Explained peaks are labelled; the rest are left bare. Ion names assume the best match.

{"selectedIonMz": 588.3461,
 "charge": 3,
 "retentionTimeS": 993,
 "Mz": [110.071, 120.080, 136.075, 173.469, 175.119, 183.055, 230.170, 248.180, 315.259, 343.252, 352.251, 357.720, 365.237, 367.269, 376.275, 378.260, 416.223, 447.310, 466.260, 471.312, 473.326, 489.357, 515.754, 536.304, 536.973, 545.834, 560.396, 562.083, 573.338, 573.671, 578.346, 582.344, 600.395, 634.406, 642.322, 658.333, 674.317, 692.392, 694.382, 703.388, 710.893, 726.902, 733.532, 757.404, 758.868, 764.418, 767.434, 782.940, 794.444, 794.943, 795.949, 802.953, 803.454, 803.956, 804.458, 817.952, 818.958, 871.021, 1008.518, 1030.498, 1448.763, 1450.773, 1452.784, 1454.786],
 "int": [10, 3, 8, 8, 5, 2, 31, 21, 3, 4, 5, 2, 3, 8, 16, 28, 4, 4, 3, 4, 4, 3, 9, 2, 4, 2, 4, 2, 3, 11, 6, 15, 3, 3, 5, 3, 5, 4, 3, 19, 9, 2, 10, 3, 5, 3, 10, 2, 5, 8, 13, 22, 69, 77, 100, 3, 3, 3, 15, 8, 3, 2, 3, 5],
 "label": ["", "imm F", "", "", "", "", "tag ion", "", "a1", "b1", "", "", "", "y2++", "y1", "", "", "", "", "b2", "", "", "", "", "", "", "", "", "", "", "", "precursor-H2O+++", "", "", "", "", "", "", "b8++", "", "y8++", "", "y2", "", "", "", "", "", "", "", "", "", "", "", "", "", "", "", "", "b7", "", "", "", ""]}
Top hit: [TMT6plex]-LQSTSFDK[TMT6plex]K[TMT6plex] with a sodium ion in place of a proton (+21.982 Da); the site is not settled
ID confidence: 0.35
Could also be: other (prob. 0.65)
Observed mass: 1762.016 Da

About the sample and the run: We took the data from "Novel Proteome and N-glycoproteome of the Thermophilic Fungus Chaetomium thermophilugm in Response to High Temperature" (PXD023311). Sample source (organism): Thermochaetoides thermophila. The peptides result from digestion with trypsin. The measurements used Q Exactive Plus as the mass spectrometer and HCD for fragmentation.